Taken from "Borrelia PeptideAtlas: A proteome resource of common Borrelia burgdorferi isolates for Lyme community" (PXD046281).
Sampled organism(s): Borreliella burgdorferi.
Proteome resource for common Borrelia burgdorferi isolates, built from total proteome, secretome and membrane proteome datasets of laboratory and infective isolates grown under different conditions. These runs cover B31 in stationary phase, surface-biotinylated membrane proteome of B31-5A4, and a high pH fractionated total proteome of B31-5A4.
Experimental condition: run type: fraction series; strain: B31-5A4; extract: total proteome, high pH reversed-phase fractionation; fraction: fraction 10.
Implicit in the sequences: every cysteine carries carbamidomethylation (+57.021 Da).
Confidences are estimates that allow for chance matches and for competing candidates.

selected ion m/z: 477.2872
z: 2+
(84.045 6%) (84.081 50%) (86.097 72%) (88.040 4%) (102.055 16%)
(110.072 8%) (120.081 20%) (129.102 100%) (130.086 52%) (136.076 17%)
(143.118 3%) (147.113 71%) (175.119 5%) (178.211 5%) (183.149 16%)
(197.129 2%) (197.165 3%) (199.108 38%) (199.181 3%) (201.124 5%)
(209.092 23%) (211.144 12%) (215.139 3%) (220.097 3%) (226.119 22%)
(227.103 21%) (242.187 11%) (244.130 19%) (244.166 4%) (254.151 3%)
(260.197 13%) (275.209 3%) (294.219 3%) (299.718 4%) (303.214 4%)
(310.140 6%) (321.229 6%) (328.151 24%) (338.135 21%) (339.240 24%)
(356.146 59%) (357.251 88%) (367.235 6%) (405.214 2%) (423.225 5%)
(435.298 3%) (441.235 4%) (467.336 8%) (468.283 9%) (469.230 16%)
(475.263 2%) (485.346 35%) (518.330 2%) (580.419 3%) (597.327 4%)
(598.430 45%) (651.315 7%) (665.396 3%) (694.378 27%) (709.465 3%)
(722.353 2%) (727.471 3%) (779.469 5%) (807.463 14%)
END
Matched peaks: 147.113 = y1, 275.209 = y2, 485.346 = y4, 598.430 = y5, 299.718 = y5^2, 356.146 = b3, 469.230 = b4, 807.463 = b7, 129.102 = y1-H2O, 130.086 = y1-NH3, 467.336 = y4-H2O, 338.135 = b3-H2O, 328.151 = a3, 441.235 = a4, 779.469 = a7, 468.283 = prec-H2O^2, 339.240 = internal-PIK, 84.045 = immonium E-H2O, 84.081 = immonium K-NH3, 86.097 = immonium L/I, 102.055 = immonium E
Top candidate: (ac)-EPSIPIKK [firm, 98%]
Precursor mass error: +0.5 ppm | Explained intensity: 59% | Bonds covered: 4 of 7 | Stretches of unproven order: E1-S3, P5-I6